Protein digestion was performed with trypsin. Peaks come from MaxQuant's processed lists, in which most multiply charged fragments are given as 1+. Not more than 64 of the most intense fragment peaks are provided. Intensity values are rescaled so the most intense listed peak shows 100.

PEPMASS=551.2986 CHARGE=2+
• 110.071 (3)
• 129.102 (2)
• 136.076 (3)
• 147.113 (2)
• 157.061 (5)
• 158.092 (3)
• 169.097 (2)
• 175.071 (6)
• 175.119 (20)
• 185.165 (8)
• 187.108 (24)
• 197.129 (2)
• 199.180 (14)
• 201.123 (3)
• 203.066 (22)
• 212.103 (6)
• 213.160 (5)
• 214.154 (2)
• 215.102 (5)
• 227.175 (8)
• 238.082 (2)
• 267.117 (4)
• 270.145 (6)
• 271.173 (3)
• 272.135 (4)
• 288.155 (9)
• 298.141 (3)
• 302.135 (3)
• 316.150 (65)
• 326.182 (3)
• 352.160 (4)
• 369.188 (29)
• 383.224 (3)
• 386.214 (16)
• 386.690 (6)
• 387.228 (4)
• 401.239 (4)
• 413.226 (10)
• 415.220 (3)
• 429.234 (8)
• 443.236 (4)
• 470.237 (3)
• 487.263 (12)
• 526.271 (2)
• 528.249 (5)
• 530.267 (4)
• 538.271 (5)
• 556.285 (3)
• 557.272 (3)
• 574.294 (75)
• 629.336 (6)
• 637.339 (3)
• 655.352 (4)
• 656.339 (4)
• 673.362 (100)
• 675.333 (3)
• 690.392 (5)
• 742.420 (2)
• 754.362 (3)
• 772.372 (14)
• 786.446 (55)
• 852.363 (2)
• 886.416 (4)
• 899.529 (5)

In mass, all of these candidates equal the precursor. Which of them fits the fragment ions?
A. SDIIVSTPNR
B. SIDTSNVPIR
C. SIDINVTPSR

A.

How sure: confident, 99%
Fragment ions:
mz,ion
175.119,y1
386.214,y3
487.263,y4
574.294,y5
673.362,y6
786.446,y7
899.529,y8
203.066,b2
316.150,b3
429.234,b4
158.092,y1-NH3
272.135,y2-NH3
369.188,y3-NH3
470.237,y4-NH3
556.285,y5-H2O
557.272,y5-NH3
655.352,y6-H2O
656.339,y6-NH3
298.141,b3-H2O
175.071,a2
288.155,a3
401.239,a4
169.097,int. VS-H2O
185.165,int. IV-CO
187.108,int. VS
199.180,int. II-CO
212.103,int. PN
213.160,int. IV
227.175,int. II